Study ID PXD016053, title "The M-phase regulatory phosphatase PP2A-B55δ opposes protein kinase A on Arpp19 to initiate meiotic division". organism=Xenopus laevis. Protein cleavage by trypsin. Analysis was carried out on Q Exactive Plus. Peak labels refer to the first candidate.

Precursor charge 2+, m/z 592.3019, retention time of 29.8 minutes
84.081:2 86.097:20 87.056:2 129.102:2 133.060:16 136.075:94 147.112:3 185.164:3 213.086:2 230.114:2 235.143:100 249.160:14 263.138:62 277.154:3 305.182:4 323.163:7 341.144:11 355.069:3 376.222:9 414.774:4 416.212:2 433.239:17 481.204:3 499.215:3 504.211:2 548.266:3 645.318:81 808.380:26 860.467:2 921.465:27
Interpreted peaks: y1 147.112, y3 305.182, y4 433.239, y5 548.266, y6 645.318, y6(2+) 323.163, y7 808.380, y8 921.465, b2 263.138, b3 376.222, y1-H2O 129.102, y4-NH3 416.212, a2 235.143, internal-PD 213.086, internal-LY-CO 249.160, internal-LY 277.154, internal-PDQ 341.144, internal-PDQSA 499.215, internal-YPDQ 504.211, immonium K-NH3 84.081, immonium L/I 86.097, immonium Y 136.075
Rank 1: YVLYPDQSAK, probability 0.99
Mods: none | Formula: C55H82N12O17 | Mass error: -2.4 ppm | Intensity explained: 93% | Bonds covered: 7 of 9 | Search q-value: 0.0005 | Neutral mass: 1182.589 Da | Order taken from the database: Y1-V2, S8-A9